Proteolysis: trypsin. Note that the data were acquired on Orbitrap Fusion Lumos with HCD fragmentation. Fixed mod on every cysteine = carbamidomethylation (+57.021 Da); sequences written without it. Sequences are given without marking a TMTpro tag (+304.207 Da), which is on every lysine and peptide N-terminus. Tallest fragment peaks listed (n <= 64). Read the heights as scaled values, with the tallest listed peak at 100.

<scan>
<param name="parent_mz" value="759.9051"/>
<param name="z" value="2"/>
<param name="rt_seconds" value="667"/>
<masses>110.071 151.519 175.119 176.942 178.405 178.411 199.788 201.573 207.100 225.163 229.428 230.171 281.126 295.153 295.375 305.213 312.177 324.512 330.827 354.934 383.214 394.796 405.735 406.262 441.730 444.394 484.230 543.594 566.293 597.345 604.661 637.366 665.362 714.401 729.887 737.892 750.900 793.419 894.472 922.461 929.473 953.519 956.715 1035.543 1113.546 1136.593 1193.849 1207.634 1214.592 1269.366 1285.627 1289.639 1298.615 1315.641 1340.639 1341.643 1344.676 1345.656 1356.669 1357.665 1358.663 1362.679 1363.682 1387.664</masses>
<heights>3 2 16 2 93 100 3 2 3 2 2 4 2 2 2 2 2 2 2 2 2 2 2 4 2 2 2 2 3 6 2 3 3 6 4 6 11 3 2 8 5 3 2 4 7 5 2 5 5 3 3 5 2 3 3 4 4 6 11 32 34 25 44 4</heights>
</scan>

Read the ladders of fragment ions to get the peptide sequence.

The precursor m/z of 759.9051 at charge 2+ translates to a neutral mass of 1517.796 Da.

Beginning at water plus a proton (19.018), read the y ions from the C-terminus:
y1 175.119: +156.101 = R
y2 312.177: +137.058 = H
y3 383.214: +71.037 = A
y5 597.345: +214.131 = perhaps L/I + T (order unknown)
y? 953.519: +356.174 = an unassigned stretch
y? 1113.546: +160.027 = C(+57.02)
MH+ exceeds the last y ion by 405.26, corresponding to T with the terminal +304.21

b ladder, starting at 1.007 for a proton, read from the N-terminus:
b1 406.262: +405.255 = T with the terminal +304.21
b2 566.293: +160.031 = C(+57.02)
b3 665.362: +99.069 = V
b4 793.419: +128.057 = Q
b5 922.461: +129.042 = E
b6 1035.543: +113.082 = L/I
b7 1136.593: +101.050 = T
b8 1207.634: +71.041 = A
b9 1344.676: +137.042 = H
From the last b ion to the whole peptide (MH+, less water): 156.12 = R

The matched peptide is TCVQEITAHR, calculated mass 1517.795 Da. The ladders do not distinguish L from I.

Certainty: secure
Annotation: {"y1": 175.119, "y2": 312.177, "y3": 383.214, "y5": 597.345, "y8": 953.519, "y9": 1113.546, "b1": 406.262, "b2": 566.293, "b3": 665.362, "b4": 793.419, "b5": 922.461, "b6": 1035.543, "b7": 1136.593, "b8": 1207.634, "b9": 1344.676, "y2-NH3": 295.153, "a3": 637.366, "a5": 894.472, "precursor-H2O++": 750.900, "Imm-H": 110.071, "whole tag": 305.213}